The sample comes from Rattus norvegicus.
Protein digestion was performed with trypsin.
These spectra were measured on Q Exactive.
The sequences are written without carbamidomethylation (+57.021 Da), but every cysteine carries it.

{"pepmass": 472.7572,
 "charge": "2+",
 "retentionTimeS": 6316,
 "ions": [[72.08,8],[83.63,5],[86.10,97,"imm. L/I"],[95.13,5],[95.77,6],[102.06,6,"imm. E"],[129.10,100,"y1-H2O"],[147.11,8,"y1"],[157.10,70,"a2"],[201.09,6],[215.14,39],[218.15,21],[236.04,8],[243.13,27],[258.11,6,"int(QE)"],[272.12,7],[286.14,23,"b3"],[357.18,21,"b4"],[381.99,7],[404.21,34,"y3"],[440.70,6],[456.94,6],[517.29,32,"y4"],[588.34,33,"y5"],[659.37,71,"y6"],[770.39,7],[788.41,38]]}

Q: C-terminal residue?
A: That is lysine (K).

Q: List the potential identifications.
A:
#1 PSTAALQEK	99%

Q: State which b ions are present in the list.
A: b3 and b4.